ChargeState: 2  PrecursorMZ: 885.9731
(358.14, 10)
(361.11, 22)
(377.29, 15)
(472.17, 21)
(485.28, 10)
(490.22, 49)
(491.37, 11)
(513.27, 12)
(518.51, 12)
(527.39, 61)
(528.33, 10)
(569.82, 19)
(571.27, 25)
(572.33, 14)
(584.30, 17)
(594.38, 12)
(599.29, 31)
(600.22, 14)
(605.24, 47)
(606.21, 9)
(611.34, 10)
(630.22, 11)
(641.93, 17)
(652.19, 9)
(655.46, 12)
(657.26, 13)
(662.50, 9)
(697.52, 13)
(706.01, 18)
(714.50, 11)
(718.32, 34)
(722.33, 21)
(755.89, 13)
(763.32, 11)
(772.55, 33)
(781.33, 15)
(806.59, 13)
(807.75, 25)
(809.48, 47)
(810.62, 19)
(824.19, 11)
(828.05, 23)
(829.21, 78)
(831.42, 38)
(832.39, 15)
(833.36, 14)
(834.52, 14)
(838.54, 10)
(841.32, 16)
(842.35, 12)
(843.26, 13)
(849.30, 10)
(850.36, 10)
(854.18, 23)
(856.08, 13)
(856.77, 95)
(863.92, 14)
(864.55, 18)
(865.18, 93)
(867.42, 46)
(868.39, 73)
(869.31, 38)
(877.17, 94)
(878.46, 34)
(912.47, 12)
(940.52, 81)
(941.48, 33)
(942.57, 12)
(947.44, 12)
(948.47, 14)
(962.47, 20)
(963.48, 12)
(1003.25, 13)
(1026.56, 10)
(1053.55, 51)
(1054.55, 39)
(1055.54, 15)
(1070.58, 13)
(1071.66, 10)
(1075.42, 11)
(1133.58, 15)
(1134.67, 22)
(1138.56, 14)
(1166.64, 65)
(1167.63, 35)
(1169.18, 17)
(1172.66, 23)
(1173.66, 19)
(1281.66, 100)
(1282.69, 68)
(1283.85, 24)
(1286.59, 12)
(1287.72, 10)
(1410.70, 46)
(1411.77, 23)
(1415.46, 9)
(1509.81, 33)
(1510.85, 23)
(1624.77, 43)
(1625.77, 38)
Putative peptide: VQTRNPLMLLDEVDK, high
Mods: none
Calculated mass: 1769.9346 Da
Explained intensity: 53%
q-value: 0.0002
From protein: Lon protease (lon, A0A1E7YVH2)
Residues: 423-437
Neutral mass: 1769.932 Da
Residues whose order the peaks leave open: V1-Q2, T3-R4
Matched peaks: 361.11 (y3+) | 472.17 (y4-H2O+) | 485.28 (b4+) | 490.22 (y4+) | 491.37 (y4+ M+1) | 527.39 (b9++) | 571.27 (a5+) | 599.29 (b5+) | 600.22 (b5+ M+1) | 605.24 (y5+) | 606.21 (y5+ M+1) | 718.32 (y6+) | 772.55 (y13++) | 809.48 (b7+) | 810.62 (b7+ M+1) | 831.42 (y7+) | 832.39 (y7+ M+1) | 877.17 (precursor-H2O++) | 912.47 (a8+) | 940.52 (b8+) | 941.48 (b8+ M+1) | 962.47 (y8+) | 963.48 (y8+ M+1) | 1053.55 (b9+) | 1054.55 (b9+ M+1) | 1075.42 (y9+) | 1166.64 (b10+) | 1167.63 (b10+ M+1) | 1172.66 (y10+) | 1173.66 (y10+ M+1) | 1281.66 (b11+) | 1282.69 (b11+ M+1) | 1286.59 (y11+) | 1287.72 (y11+ M+1) | 1410.70 (b12+) | 1411.77 (b12+ M+1) | 1509.81 (b13+) | 1510.85 (b13+ M+1) | 1624.77 (b14+) | 1625.77 (b14+ M+1)

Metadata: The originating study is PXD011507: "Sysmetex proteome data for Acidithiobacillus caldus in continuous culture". Species of origin: Acidithiobacillus caldus. Conditions of this sample: strain: DSM 8584; genome: GCF_000175575.2; setting: axenic continuous culture, 38 °C; medium: Mackintosh basal salt medium with 5 mM potassium tetrathionate, pH 2.0. Protease for the digest: trypsin. How were the spectra acquired? On LTQ Orbitrap Elite, using CID. Expect fragment mass errors of up to 0.5 m/z.